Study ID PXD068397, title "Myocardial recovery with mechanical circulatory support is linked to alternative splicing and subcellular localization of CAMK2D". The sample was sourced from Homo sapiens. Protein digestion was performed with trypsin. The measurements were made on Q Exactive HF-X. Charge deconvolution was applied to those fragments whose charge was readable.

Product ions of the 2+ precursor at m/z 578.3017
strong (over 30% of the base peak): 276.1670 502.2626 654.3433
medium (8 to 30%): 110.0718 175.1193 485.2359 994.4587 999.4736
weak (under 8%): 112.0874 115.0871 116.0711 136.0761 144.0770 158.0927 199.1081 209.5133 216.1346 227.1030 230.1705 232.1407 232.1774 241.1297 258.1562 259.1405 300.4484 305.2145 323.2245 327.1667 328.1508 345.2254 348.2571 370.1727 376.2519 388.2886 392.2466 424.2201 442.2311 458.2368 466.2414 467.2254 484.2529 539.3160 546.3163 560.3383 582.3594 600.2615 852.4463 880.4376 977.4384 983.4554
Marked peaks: 175.1193 is y1 +R, 276.1670 is y2 +T, 502.2626 is y4 +PE, 376.2519 is b1 +[TMTpro]-A, 539.3160 is b2 +Y, 654.3433 is b3 +D, 880.4376 is b5 +PE, 158.0927 is y1-NH3, 258.1562 is y2-H2O, 259.1405 is y2-NH3, 484.2529 is y4-H2O, 485.2359 is y4-NH3, 600.2615 is y5-NH3, 348.2571 is a1, 852.4463 is a5, 199.1081 is PE-CO internal, 227.1030 is PE internal, 328.1508 is PET internal, 112.0874 is imm(R-NH3), 136.0761 is imm(Y), 305.2145 is whole tag
Candidates:
1. [TMTpro]-AYDPETR, highly likely, 90%
Calculated mass: 1154.5892 Da
Precursor error: -0.3 ppm
Matched intensity: 74%
Backbone bonds with an ion: 5 of 6
Precursor neutral mass: 1154.589 Da